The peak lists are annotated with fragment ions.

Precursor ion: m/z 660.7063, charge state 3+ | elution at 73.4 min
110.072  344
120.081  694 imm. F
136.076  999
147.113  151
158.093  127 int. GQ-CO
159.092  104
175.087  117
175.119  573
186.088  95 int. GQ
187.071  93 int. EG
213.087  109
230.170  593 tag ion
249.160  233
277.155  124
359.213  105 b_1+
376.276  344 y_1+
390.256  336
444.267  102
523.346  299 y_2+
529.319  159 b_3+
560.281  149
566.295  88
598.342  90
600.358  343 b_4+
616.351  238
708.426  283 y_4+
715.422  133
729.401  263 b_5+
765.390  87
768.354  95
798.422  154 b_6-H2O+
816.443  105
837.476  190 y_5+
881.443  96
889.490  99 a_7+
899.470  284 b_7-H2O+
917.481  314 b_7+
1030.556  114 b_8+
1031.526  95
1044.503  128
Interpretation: (tmt)-EIGAESTLIEGQFK(tmt)
Assignment confidence: 99%
Modifications: a TMT 6/10/11-plex tag on the N-terminus and a TMT 6/10/11-plex tag on K14
Theoretical neutral mass: 1979.0981 Da
Error: -0.5 ppm
Bonds covered: 10 of 13
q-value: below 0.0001
Species: Drosophila melanogaster
Observed mass: 1979.097 Da
Order taken from the database: I2-G3, S6-T7, G11-Q12

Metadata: The sample analysed here came from Drosophila melanogaster. Enzyme: trypsin. Spectra were acquired by HCD fragmentation.